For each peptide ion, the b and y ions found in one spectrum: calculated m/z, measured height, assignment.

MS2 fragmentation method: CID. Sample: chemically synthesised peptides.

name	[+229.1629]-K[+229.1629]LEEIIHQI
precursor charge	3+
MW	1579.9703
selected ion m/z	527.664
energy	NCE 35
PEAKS
(260.160, 0.05) (y2), (397.219, 0.05) (y3), (415.281, 0.03) (b3 2+)
(441.240, 0.29) (y7 2+), (479.802, 0.07) (b4 2+), (510.303, 0.03) (y4)
(536.344, 0.11) (b5 2+), (592.886, 0.68) (b6 2+), (661.416, 1.00) (b7 2+)
(725.445, 0.01) (b8 2+), (1184.766, 0.05) (b6)

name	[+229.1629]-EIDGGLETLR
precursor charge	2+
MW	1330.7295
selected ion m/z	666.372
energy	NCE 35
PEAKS
(288.203, 0.02) (y2), (359.213, 0.14) (b1), (389.251, 0.15) (y3)
(472.297, 0.07) (b2), (518.293, 0.01) (y4), (587.324, 0.94) (b3)
(644.345, 0.15) (b4), (688.399, 0.02) (y6), (701.367, 0.09) (b5)
(745.420, 1.00) (y7), (814.451, 0.11) (b6), (860.447, 0.11) (y8)
(943.493, 0.24) (b7), (973.531, 0.14) (y9), (1044.541, 0.09) (b8)
(1157.625, 0.06) (b9)

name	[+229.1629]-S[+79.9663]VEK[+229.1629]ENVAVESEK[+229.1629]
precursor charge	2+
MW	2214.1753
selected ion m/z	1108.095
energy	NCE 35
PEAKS
(376.276, 0.35) (y1), (397.169, 0.05) (b1), (496.237, 0.12) (b2)
(505.318, 0.10) (y2), (592.350, 0.52) (y3), (613.315, 0.03) (b6 2+)
(617.330, 0.01) (y9 2+), (625.280, 0.13) (b3), (662.849, 0.13) (b7 2+)
(698.368, 0.02) (b8 2+), (721.393, 0.20) (y4), (747.902, 0.02) (b9 2+)
(795.959, 0.17) (y10 2+), (812.423, 0.02) (b10 2+), (820.461, 0.19) (y5)
(855.939, 0.09) (b11 2+), (860.480, 0.08) (y11 2+), (891.498, 0.44) (y6)
(910.014, 0.45) (y12 2+), (920.461, 1.00) (b12 2+), (982.537, 0.26) (b4)
(990.567, 0.14) (y7), (1225.623, 0.04) (b6), (1233.652, 0.19) (y9)
(1324.691, 0.13) (b7), (1395.729, 0.10) (b8), (1494.797, 0.13) (b9)
(1590.910, 0.21) (y10), (1623.839, 0.10) (b10), (1719.953, 0.04) (y11)
(1819.021, 0.11) (y12), (1839.914, 0.11) (b12)

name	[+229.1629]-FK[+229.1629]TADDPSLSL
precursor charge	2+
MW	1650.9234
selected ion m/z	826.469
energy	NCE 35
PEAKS
(511.308, 0.28) (b5 2+), (516.303, 0.09) (y5), (568.821, 1.00) (b6 2+)
(617.348, 0.02) (b7 2+), (631.330, 0.02) (y6), (660.864, 0.15) (b8 2+)
(717.406, 0.25) (b9 2+), (734.497, 0.02) (b2), (760.922, 0.21) (b10 2+)
(817.394, 0.03) (y8), (906.581, 0.01) (b4), (1021.608, 0.10) (b5)
(1136.635, 0.25) (b6)

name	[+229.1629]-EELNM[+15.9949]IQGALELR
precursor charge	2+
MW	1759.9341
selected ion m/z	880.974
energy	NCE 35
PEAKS
(288.203, 0.45) (y2), (359.213, 0.38) (b1), (417.246, 0.11) (y3)
(488.255, 0.62) (b2), (523.787, 0.02) (y9 2+), (530.330, 0.07) (y4)
(580.808, 0.27) (y10 2+), (601.339, 0.66) (b3), (658.388, 0.50) (y6)
(715.382, 0.68) (b4), (786.447, 0.66) (y7), (862.418, 1.00) (b5)
(899.531, 0.36) (y8), (975.502, 0.29) (b6), (1046.566, 0.11) (y9)
(1103.560, 0.30) (b7), (1160.582, 0.45) (b8), (1231.619, 0.23) (b9)
(1273.693, 0.25) (y11), (1344.703, 0.14) (b10), (1402.736, 0.23) (y12)
(1473.746, 0.59) (b11), (1586.830, 0.23) (b12)

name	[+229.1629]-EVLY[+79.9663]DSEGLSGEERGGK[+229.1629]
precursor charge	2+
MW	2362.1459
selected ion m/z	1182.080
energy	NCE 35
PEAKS
(359.213, 0.08) (b1), (376.276, 0.05) (y1), (433.297, 0.02) (y2)
(458.281, 0.14) (b2), (490.319, 0.10) (y3), (571.365, 0.19) (b3)
(609.836, 0.01) (y10 2+), (646.420, 0.17) (y4), (674.357, 0.02) (y11 2+)
(717.873, 0.06) (y12 2+), (775.462, 0.26) (y5), (814.395, 0.09) (b4)
(896.901, 0.02) (y14 2+), (904.505, 0.06) (y6), (929.422, 1.00) (b5)
(937.425, 0.04) (b14 2+), (953.443, 0.09) (y15 2+), (961.526, 0.16) (y7)
(965.935, 0.02) (b15 2+), (994.446, 0.06) (b16 2+), (1002.977, 0.06) (y16 2+)
(1016.454, 0.06) (b6), (1048.558, 0.22) (y8), (1145.496, 0.25) (b7)
(1161.642, 0.08) (y9), (1202.518, 0.08) (b8), (1218.664, 0.43) (y10)
(1315.602, 0.12) (b9), (1347.707, 0.07) (y11), (1402.634, 0.02) (b10)
(1434.739, 0.90) (y12), (1459.656, 0.02) (b11), (1549.766, 0.07) (y13)
(1588.698, 0.10) (b12), (1717.741, 0.06) (b13), (1792.795, 0.04) (y14)
(1873.842, 0.03) (b14), (1905.879, 0.04) (y15), (1930.863, 0.01) (b15)
(1987.885, 0.03) (b16)

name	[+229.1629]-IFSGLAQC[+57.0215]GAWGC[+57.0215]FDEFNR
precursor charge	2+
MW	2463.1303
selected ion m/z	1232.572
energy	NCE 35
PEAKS
(343.254, 0.04) (b1), (436.230, 0.22) (y3), (490.323, 0.32) (b2)
(565.273, 0.87) (y4), (577.355, 0.32) (b3), (634.376, 0.65) (b4)
(680.300, 0.14) (y5), (747.460, 0.77) (b5), (818.497, 0.72) (b6)
(827.368, 0.18) (y6), (859.346, 0.03) (y14 2+), (915.888, 0.01) (y15 2+)
(944.399, 0.02) (y16 2+), (946.556, 0.74) (b7), (987.399, 0.18) (y7)
(1044.420, 1.00) (y8), (1061.449, 0.04) (y18 2+), (1106.587, 0.32) (b8)
(1163.608, 0.40) (b9), (1234.645, 0.22) (b10), (1301.537, 0.21) (y10)
(1358.558, 0.64) (y11), (1420.724, 0.52) (b11), (1477.746, 0.14) (b12)
(1518.589, 0.72) (y12), (1637.777, 0.14) (b13), (1646.647, 0.34) (y13)
(1717.685, 0.65) (y14), (1784.845, 0.08) (b14), (1830.769, 0.13) (y15)
(1887.790, 0.30) (y16), (1899.872, 0.64) (b15), (1974.822, 0.28) (y17)

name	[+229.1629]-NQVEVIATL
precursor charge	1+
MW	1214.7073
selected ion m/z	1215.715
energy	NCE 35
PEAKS
(472.272, 0.08) (b2), (571.340, 0.12) (b3), (700.383, 0.45) (b4)
(799.451, 0.75) (b5), (912.535, 1.00) (b6), (983.572, 0.82) (b7)
(1084.620, 0.53) (b8)

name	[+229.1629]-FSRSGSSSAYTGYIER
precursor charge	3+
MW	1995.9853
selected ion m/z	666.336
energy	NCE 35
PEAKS
(304.162, 0.03) (y2), (310.690, 0.09) (b3 2+), (369.693, 0.02) (y6 2+)
(377.239, 0.09) (b1), (382.716, 0.03) (b5 2+), (417.246, 0.10) (y3)
(426.232, 0.05) (b6 2+), (451.224, 0.03) (y7 2+), (464.271, 0.09) (b2)
(469.748, 0.03) (b7 2+), (486.743, 0.09) (y8 2+), (513.264, 0.12) (b8 2+)
(530.259, 0.10) (y9 2+), (548.783, 0.16) (b9 2+), (573.775, 0.09) (y10 2+)
(580.309, 0.14) (y4), (617.291, 0.19) (y11 2+), (620.372, 0.16) (b3)
(630.315, 0.26) (b10 2+), (637.330, 0.52) (y5), (645.802, 0.74) (y12 2+)
(680.838, 0.19) (b11 2+), (689.318, 0.07) (y13 2+), (707.404, 0.03) (b4)
(709.349, 0.60) (b12 2+), (738.378, 0.45) (y6), (764.425, 0.05) (b5)
(767.368, 0.09) (y14 2+), (790.881, 1.00) (b13 2+), (810.884, 0.19) (y15 2+)
(847.423, 0.41) (b14 2+), (851.457, 0.07) (b6), (901.441, 0.29) (y7)
(911.944, 0.67) (b15 2+), (938.489, 0.03) (b7), (972.479, 0.19) (y8)
(1059.510, 0.09) (y9), (1096.558, 0.03) (b9), (1146.543, 0.03) (y10)
(1259.622, 0.02) (b10), (1290.596, 0.03) (y12), (1377.628, 0.03) (y13)
(1417.691, 0.02) (b12)

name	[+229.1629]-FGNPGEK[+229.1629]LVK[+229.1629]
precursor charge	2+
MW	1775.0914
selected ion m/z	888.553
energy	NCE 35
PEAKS
(376.276, 0.51) (y1), (377.239, 0.24) (b1), (434.260, 0.12) (b2)
(475.344, 0.21) (y2), (537.868, 0.02) (y5 2+), (548.303, 0.69) (b3)
(566.379, 0.02) (y6 2+), (588.428, 0.19) (y3), (594.843, 0.19) (b7 2+)
(614.905, 0.70) (y7 2+), (645.356, 0.08) (b4), (651.385, 0.40) (b8 2+)
(671.927, 0.11) (y8 2+), (700.919, 0.74) (b9 2+), (702.377, 0.10) (b5)
(831.420, 0.38) (b6), (945.686, 0.40) (y4), (1074.729, 0.13) (y5)
(1131.750, 0.14) (y6), (1188.678, 0.18) (b7), (1228.803, 1.00) (y7)
(1301.762, 0.29) (b8), (1342.846, 0.11) (y8), (1399.867, 0.36) (y9)
(1400.830, 0.57) (b9)

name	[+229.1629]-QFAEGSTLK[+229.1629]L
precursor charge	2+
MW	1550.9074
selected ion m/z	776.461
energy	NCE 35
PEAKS
(358.229, 0.28) (b1), (488.797, 0.02) (y7 2+), (489.360, 0.20) (y2)
(505.297, 0.21) (b2), (576.334, 0.19) (b3), (602.444, 0.11) (y3)
(703.492, 0.11) (y4), (705.377, 0.38) (b4), (710.914, 1.00) (b9 2+)
(762.398, 0.07) (b5), (790.524, 0.06) (y5), (847.545, 0.40) (y6)
(849.430, 0.11) (b6), (950.478, 0.07) (b7), (976.588, 0.19) (y7)
(1047.625, 0.24) (y8), (1063.562, 0.11) (b8), (1194.693, 0.29) (y9)

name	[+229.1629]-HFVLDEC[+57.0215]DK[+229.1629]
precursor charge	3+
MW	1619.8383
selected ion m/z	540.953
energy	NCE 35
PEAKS
(257.652, 0.03) (b2 2+), (307.187, 0.19) (b3 2+), (326.170, 0.39) (y3 2+)
(363.729, 0.25) (b4 2+), (367.229, 0.08) (b1), (376.276, 0.49) (y1)
(390.692, 0.13) (y4 2+), (421.242, 0.98) (b5 2+), (448.205, 0.21) (y5 2+)
(485.763, 0.95) (b6 2+), (491.303, 1.00) (y2), (504.747, 0.40) (y6 2+)
(514.298, 0.13) (b2), (554.281, 0.03) (y7 2+), (565.779, 0.73) (b7 2+)
(613.366, 0.55) (b3), (623.292, 0.32) (b8 2+), (627.815, 0.03) (y8 2+)
(651.333, 0.67) (y3), (726.450, 0.37) (b4), (780.376, 0.19) (y4)
(841.477, 0.23) (b5), (895.403, 0.18) (y5), (970.520, 0.16) (b6)
(1008.487, 0.04) (y6)

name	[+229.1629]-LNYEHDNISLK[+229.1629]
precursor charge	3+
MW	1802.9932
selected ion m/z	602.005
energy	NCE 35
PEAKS
(288.700, 0.01) (y3 2+), (343.254, 0.02) (b1), (345.242, 0.02) (y4 2+)
(376.276, 0.31) (y1), (443.735, 0.24) (b5 2+), (457.297, 0.02) (b2)
(489.360, 0.28) (y2), (501.248, 0.65) (b6 2+), (528.306, 0.10) (y7 2+)
(558.270, 0.92) (b7 2+), (576.392, 1.00) (y3), (592.827, 0.15) (y8 2+)
(614.812, 0.34) (b8 2+), (620.361, 0.04) (b3), (658.328, 0.14) (b9 2+)
(689.476, 0.17) (y4), (714.870, 0.03) (b10 2+), (731.380, 0.01) (y10 2+)
(749.403, 0.24) (b4), (803.519, 0.16) (y5), (886.462, 0.06) (b5)
(918.546, 0.08) (y6), (1001.489, 0.02) (b6)

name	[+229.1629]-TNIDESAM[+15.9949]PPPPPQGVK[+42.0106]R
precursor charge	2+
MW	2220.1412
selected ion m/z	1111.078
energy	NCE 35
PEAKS
(331.218, 0.02) (b1), (345.224, 0.04) (y2), (444.293, 0.02) (y3)
(445.261, 0.08) (b2), (501.314, 0.05) (y4), (557.822, 0.03) (y10 2+)
(558.345, 0.15) (b3), (629.373, 0.03) (y5), (631.340, 0.02) (y11 2+)
(666.858, 0.05) (y12 2+), (673.372, 1.00) (b4), (710.374, 0.01) (y13 2+)
(726.426, 0.12) (y6), (774.896, 0.07) (y14 2+), (802.414, 0.31) (b5)
(823.478, 0.33) (y7), (832.409, 0.02) (y15 2+), (888.951, 0.04) (y16 2+)
(889.446, 0.26) (b6), (920.531, 0.62) (y8), (945.973, 0.03) (y17 2+)
(960.484, 0.99) (b7), (1017.584, 0.56) (y9), (1024.022, 0.04) (b17 2+)
(1114.637, 0.66) (y10), (1204.572, 0.13) (b9), (1261.672, 0.17) (y11)
(1301.625, 0.07) (b10), (1332.709, 0.05) (y12), (1398.677, 0.06) (b11)
(1419.741, 0.12) (y13), (1495.730, 0.03) (b12), (1548.784, 0.21) (y14)
(1663.811, 0.07) (y15), (1720.841, 0.02) (b14), (1776.895, 0.01) (y16)
(1777.863, 0.02) (b15), (1890.938, 0.02) (y17)